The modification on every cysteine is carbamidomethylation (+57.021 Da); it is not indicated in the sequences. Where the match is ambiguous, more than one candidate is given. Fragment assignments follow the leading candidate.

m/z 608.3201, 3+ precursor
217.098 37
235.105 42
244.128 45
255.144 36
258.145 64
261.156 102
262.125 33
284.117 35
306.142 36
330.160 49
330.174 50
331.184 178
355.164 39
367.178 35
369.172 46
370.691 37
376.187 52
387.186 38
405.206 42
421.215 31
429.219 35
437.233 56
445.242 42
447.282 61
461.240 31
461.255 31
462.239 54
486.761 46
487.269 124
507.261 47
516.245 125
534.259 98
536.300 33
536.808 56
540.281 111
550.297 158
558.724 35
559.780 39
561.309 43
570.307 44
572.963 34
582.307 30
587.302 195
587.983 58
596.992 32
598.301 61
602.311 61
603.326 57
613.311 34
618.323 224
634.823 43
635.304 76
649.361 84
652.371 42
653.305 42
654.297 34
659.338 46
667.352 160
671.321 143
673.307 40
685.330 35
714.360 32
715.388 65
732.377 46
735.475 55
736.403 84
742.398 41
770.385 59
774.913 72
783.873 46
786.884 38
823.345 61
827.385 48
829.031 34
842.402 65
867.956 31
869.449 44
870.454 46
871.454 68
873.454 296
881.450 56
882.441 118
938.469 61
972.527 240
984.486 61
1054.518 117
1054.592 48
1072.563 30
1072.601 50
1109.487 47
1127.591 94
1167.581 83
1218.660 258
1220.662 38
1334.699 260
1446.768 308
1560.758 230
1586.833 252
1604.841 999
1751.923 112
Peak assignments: y2-NH3 = 244.128, y2 = 261.156, internal-FGT = 306.142, internal-IDF = 376.187, internal-GTID = 387.186, y8++ = 437.233, internal-DFVV = 461.240, y4-NH3 = 462.239, y9++ = 486.761, y10++ = 536.300, y5 = 550.297, precursor-H2O+++ = 602.311, y6 = 649.361, y12++ = 667.352, y13-NH3++ = 715.388, y7 = 736.403, y16-NH3++ = 867.956, y8 = 873.454, y9 = 972.527, y11 = 1218.660, y13 = 1446.768, y15-H2O = 1586.833, y15 = 1604.841, y16 = 1751.923
Assignment: AFGTIDFVVHSVAFANK (confidence 99%)
Theoretical neutral mass: 1821.9414 Da
Precursor mass error: -1.6 ppm
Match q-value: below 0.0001
From protein: Enoyl-[acyl-carrier-protein] reductase [NADH] (fabI, A0A0H3CEH0)
Location: 90-106
Taxon: Caulobacter vibrioides
Probable co-eluting peptide: AVSPANMVATTYGDWLK/3 at m/z 608.64, with b3 = 258.145, y5 = 618.323, b7 = 671.321, b8 = 770.385, y9 = 1054.518

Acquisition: The sample is from Caulobacter vibrioides NA1000. Experimental condition: strain: NA1000; material: whole cells. The proteins had been digested by trypsin. For these measurements the instrument was timsTOF Pro.